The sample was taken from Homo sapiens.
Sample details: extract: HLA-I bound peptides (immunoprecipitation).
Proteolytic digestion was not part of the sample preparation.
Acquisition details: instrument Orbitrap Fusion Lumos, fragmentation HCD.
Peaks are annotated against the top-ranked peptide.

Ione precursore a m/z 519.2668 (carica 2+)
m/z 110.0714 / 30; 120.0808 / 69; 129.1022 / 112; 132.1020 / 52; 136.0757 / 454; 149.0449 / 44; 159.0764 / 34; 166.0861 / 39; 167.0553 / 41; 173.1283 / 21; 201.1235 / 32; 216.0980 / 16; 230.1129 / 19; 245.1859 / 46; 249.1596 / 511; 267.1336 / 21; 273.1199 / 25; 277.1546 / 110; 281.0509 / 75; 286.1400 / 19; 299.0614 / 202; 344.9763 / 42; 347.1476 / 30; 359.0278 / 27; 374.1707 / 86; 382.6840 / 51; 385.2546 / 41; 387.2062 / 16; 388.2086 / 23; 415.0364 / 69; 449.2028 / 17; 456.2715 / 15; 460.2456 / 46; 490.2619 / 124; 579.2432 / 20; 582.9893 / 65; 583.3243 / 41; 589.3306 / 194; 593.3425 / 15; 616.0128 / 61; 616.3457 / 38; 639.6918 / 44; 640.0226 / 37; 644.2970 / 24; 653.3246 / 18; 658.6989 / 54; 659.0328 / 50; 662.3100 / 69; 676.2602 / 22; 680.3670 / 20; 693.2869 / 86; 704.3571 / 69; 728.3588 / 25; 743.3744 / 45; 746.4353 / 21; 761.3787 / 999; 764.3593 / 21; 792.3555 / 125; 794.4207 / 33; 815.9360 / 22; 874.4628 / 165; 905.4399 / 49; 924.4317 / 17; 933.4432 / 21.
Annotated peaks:
  136.0757 imm Y
  249.1596 a_2
  277.1546 b_2
  286.1400 int. LGD
  449.2028 b_4
  490.2619 y_4
  589.3306 y_5
  704.3571 y_6
  743.3744 y_7-H2O
  761.3787 y_7
  874.4628 y_8
Sequence: YLGDVSERV - confident, 99%
Mods: none; Elemental formula: C45H72N12O16; Precursor mass error: +0.1 ppm; Explained intensity: 54%; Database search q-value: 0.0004